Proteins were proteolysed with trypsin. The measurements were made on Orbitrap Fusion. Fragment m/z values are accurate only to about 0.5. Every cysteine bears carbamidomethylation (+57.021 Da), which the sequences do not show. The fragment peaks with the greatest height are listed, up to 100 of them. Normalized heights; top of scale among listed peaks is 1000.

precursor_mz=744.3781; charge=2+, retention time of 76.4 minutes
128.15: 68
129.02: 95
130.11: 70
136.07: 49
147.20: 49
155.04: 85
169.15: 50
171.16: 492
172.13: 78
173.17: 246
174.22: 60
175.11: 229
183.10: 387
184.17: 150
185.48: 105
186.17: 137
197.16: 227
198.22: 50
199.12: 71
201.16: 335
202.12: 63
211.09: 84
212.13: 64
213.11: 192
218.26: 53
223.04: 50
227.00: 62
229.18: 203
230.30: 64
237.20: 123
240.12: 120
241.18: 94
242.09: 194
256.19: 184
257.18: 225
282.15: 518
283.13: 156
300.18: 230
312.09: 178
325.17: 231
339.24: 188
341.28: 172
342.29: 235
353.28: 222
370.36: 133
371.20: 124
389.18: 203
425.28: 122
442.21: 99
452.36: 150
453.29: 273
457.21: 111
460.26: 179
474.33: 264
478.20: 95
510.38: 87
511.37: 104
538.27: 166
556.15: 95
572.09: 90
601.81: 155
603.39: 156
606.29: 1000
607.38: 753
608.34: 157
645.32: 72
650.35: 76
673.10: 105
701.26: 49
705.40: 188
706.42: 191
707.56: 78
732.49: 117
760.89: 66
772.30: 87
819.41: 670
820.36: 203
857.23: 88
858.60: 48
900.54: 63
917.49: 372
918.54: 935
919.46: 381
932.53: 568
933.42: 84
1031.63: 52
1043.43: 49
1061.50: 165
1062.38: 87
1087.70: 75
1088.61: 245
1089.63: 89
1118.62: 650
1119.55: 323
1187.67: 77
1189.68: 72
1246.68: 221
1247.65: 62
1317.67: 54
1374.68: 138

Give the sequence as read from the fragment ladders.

A neutral mass of 1486.742 Da follows from the precursor at m/z 744.3781 with charge 2+.

Beginning at water plus a proton (19.018), read the y ions from the C-terminus:
y1 175.11: +156.09 = R
y3 474.33: +299.22 = a gap that fits L/I + W (order open)
y4 603.39: +129.06 = E
y5 732.49: +129.10 = E
y6 819.41: +86.92 = S
y7 932.53: +113.12 = L/I
y8 1061.50: +128.97 = E
y9 1118.62: +57.12 = G
y10 1189.68: +71.06 = A
y11 1246.68: +57.00 = G
y12 1317.67: +70.99 = A
y13 1374.68: +57.01 = G
Final y -> MH+: 113.07 = L/I

b-ion series, N-terminus onward, starting at 1.007 (a proton):
b2 171.16: +170.15 = a gap that fits A + V, or G + L/I (order open)
b3 242.09: +70.93 = A
b? 370.36: +128.27 = a gap that fits K/Q, or A + G (order open)

Together the steps give LGAGAGELSEE{299.22}R, with each open stretch written as its mass. Mass does not tell L from I, so L stands for either.

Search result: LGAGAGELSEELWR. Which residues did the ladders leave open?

Gap 299.22 -> LW (299.163)
Peptide mass: 1486.742 Da (calculated).

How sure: firm, 99%
Interpreted peaks: 175.11: y1; 474.33: y3; 603.39: y4; 732.49: y5; 819.41: y6; 932.53: y7; 1061.50: y8; 1118.62: y9; 1189.68: y10; 1246.68: y11; 1317.67: y12; 1374.68: y13; 171.16: b2; 242.09: b3; 370.36: b5; 650.35: y12-H2O(2+); 538.27: b7-H2O; 342.29: a5; 820.36: y6 M+1; 933.42: y7 M+1; 1062.38: y8 M+1; 1119.55: y9 M+1; 1247.65: y11 M+1